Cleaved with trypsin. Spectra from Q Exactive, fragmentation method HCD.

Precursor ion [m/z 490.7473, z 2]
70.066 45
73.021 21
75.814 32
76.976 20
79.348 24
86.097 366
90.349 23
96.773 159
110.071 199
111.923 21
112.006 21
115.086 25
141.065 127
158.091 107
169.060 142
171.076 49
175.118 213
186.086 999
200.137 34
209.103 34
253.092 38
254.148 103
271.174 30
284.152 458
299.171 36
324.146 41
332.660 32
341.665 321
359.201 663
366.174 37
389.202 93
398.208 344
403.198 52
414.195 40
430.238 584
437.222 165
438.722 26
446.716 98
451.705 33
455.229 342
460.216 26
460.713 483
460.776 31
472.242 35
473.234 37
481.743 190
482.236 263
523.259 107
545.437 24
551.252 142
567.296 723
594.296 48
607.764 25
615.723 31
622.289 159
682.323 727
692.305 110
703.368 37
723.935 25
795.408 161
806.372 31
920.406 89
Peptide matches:
  ANIDHAPSR | 99%
PTMs: none; Formula: C40H65N15O14; Monoisotopic mass: 979.4835 Da; Precursor error: -3.6 ppm; Cleavages seen: 7 of 8; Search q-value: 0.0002; Order taken from the database: P7-S8
Fragment ions: 70.066 = imm. P | 86.097 = imm. L/I | 110.071 = imm. H | 158.091 = a2 | 169.060 = b2-17 | 175.118 = y1 | 186.086 = b2 | 209.103 = internal HA | 253.092 = internal DH | 271.174 = a3 | 284.152 = y5^2+ | 299.171 = b3 | 332.660 = y6-18^2+ | 341.665 = y6^2+ | 359.201 = y3 | 366.174 = internal IDH | 389.202 = y7-18^2+ | 398.208 = y7^2+ | 414.195 = b4 | 430.238 = y4 | 446.716 = y8-17^2+ | 455.229 = y8^2+ | 481.743 = precursor-18^2+ | 482.236 = precursor-17^2+ | 523.259 = a5 | 551.252 = b5 | 567.296 = y5 | 594.296 = a6 | 622.289 = b6 | 682.323 = y6 | 795.408 = y7 | 806.372 = b8